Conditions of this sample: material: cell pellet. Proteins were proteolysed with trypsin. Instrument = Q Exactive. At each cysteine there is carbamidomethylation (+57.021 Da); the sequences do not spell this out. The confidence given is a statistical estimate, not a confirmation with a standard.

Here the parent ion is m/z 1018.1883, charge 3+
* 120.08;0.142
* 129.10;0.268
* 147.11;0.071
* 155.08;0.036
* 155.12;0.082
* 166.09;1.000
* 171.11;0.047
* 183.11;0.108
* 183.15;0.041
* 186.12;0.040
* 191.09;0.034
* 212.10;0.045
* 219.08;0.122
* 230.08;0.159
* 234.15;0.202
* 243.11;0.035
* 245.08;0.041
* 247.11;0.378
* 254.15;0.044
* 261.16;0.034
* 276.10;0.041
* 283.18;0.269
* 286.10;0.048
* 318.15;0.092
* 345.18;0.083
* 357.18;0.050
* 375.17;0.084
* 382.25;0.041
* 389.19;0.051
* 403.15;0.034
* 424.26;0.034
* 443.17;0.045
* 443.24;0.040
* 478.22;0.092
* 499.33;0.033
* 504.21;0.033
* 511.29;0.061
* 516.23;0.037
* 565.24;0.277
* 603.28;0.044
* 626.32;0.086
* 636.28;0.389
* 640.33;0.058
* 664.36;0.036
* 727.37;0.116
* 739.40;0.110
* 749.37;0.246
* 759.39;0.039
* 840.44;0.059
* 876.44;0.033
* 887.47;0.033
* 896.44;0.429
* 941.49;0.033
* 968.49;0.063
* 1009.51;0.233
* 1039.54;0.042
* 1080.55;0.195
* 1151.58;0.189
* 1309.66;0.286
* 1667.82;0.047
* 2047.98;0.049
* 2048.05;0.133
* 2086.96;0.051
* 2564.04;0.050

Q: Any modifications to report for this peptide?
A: Yes, list oxidation on M2.

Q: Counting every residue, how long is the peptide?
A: It contains 30 residues.

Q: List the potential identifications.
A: VM[+15.9949]AGLDSTITPGKVEDISAAALFLASDESK (0.99)

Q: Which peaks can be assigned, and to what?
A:
ion	m/z
y1+	147.11
y2+	234.15
y4+	478.22
y5+	565.24
y6+	636.28
y7+	749.37
y8+	896.44
y9+	1009.51
y10+	1080.55
y11+	1151.58
y13+	1309.66
y20+	2048.05
b2+	247.11
b3+	318.15
b4+	375.17
b6+	603.28
y1-H2O+	129.10
y3-H2O+	345.18
b2-CH4SO+	183.11
b3-CH4SO+	254.15
b5-CH4SO+	424.26
b7-CH4SO+	626.32
b8-CH4SO+	727.37
b9-CH4SO+	840.44
b10-CH4SO+	941.49
int. PG	155.08
int. GL	171.11
int. GK	186.12
int. M[+15.9949]A-CO	191.09
int. M[+15.9949]A	219.08
int. ED	245.08
int. LF	261.16
int. M[+15.9949]AG	276.10
int. PGK	283.18
int. AGLD	357.18
int. PGKV	382.25
int. M[+15.9949]AGL	389.19
int. PGKVE	511.29
immonium F	120.08